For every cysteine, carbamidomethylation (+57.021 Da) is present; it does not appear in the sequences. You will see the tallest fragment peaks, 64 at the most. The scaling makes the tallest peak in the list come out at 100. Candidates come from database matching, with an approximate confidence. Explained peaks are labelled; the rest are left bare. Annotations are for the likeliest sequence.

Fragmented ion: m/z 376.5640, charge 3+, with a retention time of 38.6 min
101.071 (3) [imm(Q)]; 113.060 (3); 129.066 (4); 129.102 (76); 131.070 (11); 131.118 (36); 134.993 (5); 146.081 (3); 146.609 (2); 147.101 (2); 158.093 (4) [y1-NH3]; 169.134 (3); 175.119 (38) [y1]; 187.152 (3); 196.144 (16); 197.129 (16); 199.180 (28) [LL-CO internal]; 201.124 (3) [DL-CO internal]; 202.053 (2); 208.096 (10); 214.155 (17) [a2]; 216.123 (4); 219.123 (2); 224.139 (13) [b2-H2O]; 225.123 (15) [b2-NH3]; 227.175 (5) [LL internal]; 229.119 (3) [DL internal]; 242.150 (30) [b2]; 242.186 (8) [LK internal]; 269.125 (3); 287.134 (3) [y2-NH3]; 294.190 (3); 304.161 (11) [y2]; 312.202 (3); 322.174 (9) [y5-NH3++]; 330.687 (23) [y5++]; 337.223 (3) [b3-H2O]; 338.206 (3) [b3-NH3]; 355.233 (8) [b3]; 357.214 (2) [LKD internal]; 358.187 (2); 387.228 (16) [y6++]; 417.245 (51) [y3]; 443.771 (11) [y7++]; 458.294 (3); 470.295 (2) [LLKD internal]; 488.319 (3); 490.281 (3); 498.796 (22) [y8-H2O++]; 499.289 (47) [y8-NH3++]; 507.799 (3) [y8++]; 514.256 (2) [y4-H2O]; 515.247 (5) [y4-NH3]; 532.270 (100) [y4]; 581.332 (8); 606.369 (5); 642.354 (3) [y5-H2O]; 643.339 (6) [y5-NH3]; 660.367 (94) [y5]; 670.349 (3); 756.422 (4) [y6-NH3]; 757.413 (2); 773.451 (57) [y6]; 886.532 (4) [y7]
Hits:
1) LQLLKDLER: 99%
Mods: none | Molecular formula: C50H90N14O15 | Precursor mass error: -0.7 ppm | Bonds covered: 8 of 8 | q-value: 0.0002 | Source protein: Laminin subunit beta-1 (LAMB1, P07942) | Residues: 1737-1745 | Residues the ladder does not order: none

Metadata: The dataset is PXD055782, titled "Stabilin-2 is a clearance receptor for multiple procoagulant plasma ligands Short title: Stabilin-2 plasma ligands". The sample was obtained from Homo sapiens. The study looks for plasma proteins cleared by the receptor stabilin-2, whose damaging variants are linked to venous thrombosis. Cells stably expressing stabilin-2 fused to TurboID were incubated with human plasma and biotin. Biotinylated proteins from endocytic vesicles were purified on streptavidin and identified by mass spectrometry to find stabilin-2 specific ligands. The sample: material: cultured cells incubated with human plasma; treatment: human plasma and biotin (TurboID proximity labeling); extract: streptavidin pull-down of biotinylated proteins. Protease for the digest: trypsin. The fragmentation method was HCD, and the measurements were made on Q Exactive.